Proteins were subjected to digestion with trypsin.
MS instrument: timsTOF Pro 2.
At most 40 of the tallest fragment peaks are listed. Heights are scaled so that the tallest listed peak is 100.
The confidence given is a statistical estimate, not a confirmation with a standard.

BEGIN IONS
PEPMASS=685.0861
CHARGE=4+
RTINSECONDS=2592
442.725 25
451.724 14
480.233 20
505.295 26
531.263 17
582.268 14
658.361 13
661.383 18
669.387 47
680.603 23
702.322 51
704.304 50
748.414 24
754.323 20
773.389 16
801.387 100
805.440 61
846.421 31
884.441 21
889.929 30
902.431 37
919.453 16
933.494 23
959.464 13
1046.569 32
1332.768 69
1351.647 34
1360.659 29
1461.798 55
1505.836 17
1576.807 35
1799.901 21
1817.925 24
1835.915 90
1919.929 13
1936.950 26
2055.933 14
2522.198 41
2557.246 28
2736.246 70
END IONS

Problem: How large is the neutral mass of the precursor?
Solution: 2736.315 Da, the result of (m/z minus 1.00728) times 4.

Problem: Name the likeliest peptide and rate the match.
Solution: SKGHYEVTGSDDETGKLQGSGVSLASK (almost certain, 99%)

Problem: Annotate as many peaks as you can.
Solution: 442.725 -> b8-H2O^2; 451.724 -> b8^2; 480.233 -> b9^2; 505.295 -> y5; 658.361 -> y14-NH3^2; 661.383 -> y7; 702.322 -> b6; 748.414 -> y8; 773.389 -> a7; 801.387 -> b7; 805.440 -> y9; 846.421 -> y17^2; 884.441 -> b8-H2O; 889.929 -> y18^2; 902.431 -> b8; 933.494 -> y10; 959.464 -> b9; 1046.569 -> y11; 1332.768 -> y14; 1461.798 -> y15; 1576.807 -> y16; 1835.915 -> y19; 1919.929 -> y20-NH3; 1936.950 -> y20; 2522.198 -> y25